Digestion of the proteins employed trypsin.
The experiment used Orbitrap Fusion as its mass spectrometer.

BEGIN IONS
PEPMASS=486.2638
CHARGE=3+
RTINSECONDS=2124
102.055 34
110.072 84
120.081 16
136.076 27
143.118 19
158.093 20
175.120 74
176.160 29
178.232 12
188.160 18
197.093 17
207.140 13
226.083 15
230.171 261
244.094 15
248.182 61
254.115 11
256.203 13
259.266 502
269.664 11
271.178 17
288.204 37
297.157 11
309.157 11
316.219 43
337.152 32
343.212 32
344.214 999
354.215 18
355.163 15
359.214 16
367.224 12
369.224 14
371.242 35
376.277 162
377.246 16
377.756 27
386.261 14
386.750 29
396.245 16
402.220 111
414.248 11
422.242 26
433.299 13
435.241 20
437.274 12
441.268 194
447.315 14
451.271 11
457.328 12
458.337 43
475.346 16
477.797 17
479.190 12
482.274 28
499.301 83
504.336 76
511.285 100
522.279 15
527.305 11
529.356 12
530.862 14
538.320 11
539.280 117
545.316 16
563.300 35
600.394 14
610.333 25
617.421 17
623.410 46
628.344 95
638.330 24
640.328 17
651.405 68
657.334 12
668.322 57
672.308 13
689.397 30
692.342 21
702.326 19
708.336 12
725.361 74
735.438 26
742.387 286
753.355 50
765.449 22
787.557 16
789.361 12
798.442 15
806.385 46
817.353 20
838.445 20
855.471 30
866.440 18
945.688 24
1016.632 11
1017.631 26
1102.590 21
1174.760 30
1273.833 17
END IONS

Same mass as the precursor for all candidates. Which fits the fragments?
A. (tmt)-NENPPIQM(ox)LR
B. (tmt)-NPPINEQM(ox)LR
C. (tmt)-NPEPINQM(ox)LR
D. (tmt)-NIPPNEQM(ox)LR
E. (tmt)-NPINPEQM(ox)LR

B
Matches (b and y ions) = 5 for A, 11 for B, 6 for C, 9 for D and 8 for E.

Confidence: 0.99
Fragment ions: {"175.120": "y1 +R", "288.204": "y2 +L", "435.241": "y3 +M(ox)", "563.300": "y4 +Q", "692.342": "y5 +E", "806.385": "y6 +N", "344.214": "b1 +(tmt)-N", "441.268": "b2 +P", "538.320": "b3 +P", "651.405": "b4 +I", "765.449": "b5 +N", "158.093": "y1-17", "271.178": "y2-17", "371.242": "y3-64", "499.301": "y4-64", "628.344": "y5-64", "742.387": "y6-64", "789.361": "y6-17", "855.471": "y7-64", "316.219": "a1", "623.410": "a4", "422.242": "internal PPIN", "102.055": "Imm-E", "230.171": "cleaved tag"}